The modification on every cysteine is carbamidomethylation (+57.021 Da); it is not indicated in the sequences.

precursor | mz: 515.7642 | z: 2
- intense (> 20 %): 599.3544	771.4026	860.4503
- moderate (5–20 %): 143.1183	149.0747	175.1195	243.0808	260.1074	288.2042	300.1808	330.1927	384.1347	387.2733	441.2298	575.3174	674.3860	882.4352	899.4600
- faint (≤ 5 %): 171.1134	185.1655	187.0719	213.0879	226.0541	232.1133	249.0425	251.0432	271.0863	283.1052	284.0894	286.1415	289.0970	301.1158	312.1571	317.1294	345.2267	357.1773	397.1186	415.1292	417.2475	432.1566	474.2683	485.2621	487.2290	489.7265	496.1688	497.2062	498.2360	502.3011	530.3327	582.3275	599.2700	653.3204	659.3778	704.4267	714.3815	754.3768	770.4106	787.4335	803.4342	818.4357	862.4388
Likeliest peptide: AGDQELELR (0.90)
Modifications: none
Error: +4.6 ppm
Explained intensity: 9%
Protein match: Putative antitoxin VapB45 (vapB45, O53464)
Residues: 2-10
Organism: Mycobacterium tuberculosis
What each peak is: 175.1195 (y1), 288.2042 (y2), 417.2475 (y3), 530.3327 (y4), 659.3778 (y5), 330.1927 (y5^2+), 787.4335 (y6), 770.4106 (y6-NH3)
Probably mixed in: MQGDPDVLR [z=2] - 260.1074 (b2), 317.1294 (b3), 387.2733 (y3), 432.1566 (b4), 502.3011 (y4), 599.3544 (y5), 714.3815 (y6), 771.4026 (y7), 899.4600 (y8)

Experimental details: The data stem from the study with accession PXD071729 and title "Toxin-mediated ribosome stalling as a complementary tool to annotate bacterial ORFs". The biological source of the sample is Mycobacterium tuberculosis H37Rv. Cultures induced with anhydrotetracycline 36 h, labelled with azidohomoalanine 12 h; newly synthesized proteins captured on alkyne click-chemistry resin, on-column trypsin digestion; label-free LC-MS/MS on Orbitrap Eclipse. Digestion of the proteins employed trypsin. Spectra were acquired on Orbitrap Eclipse.